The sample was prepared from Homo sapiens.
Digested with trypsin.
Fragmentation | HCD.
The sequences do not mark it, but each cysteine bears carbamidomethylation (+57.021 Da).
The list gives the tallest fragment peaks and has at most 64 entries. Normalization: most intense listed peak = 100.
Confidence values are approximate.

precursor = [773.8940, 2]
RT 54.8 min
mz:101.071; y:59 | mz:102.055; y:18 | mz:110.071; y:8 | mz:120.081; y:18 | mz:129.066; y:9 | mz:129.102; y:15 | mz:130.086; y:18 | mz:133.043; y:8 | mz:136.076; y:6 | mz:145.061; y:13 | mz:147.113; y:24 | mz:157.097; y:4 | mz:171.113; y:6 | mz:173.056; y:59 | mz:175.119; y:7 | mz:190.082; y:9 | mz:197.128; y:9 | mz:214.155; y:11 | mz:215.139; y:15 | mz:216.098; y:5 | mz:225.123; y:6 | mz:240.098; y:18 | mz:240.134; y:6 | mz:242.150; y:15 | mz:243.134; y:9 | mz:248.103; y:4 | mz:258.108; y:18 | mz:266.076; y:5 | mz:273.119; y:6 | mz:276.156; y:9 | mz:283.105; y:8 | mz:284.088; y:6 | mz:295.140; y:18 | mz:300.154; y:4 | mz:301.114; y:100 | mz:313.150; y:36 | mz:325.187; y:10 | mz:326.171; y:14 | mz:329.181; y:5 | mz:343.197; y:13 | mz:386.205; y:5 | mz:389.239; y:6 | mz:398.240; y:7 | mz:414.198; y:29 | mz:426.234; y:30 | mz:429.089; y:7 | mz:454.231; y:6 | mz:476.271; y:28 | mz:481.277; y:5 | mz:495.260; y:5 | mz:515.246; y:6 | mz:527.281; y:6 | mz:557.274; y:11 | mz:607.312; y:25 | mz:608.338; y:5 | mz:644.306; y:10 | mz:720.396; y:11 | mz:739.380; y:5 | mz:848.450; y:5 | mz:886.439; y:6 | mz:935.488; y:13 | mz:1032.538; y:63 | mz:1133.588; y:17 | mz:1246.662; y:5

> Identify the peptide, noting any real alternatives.
[Carbamyl]-EQLTPSQIMSLEK [0.99]

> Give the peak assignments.
| m/z | ion |
|---|---|
| 147.113 | y(1) |
| 276.156 | y(2) |
| 389.239 | y(3) |
| 476.271 | y(4) |
| 607.312 | y(5) |
| 720.396 | y(6) |
| 848.450 | y(7) |
| 935.488 | y(8) |
| 1032.538 | y(9) |
| 1133.588 | y(10) |
| 1246.662 | y(11) |
| 173.056 | b(1) |
| 301.114 | b(2) |
| 414.198 | b(3) |
| 515.246 | b(4) |
| 129.102 | y(1)-H2O |
| 130.086 | y(1)-NH3 |
| 283.105 | b(2)-H2O |
| 284.088 | b(2)-NH3 |
| 145.061 | a(1) |
| 273.119 | a(2) |
| 386.205 | a(3) |
| 197.128 | int(LT-H2O) |
| 214.155 | int(QL-CO) |
| 215.139 | int(LT) |
| 216.098 | int(SQ) |
| 225.123 | int(LE-H2O) |
| 242.150 | int(QL) |
| 243.134 | int(LE) |
| 295.140 | int(PSQ-H2O) |
| 313.150 | int(PSQ) |
| 325.187 | int(QLT-H2O) |
| 329.181 | int(SQI) |
| 343.197 | int(QLT) |
| 426.234 | int(PSQI) |
| 557.274 | int(PSQIM) |
| 644.306 | int(PSQIMS) |
| 101.071 | immonium Q |
| 102.055 | immonium E |

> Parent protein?
Transcription factor A, mitochondrial (TFAM, Q00059), residues 119 to 131.

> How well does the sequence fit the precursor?
Theoretical m/z = 773.8927, thus error = +1.7 ppm.

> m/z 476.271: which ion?
The ion y(4) accounts for m/z 476.271: the last 4 residues (SLEK), charge 1+.

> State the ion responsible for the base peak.
Ion b(2) is the peak at m/z 301.114: the first 2 residues (EQ), charge 1+.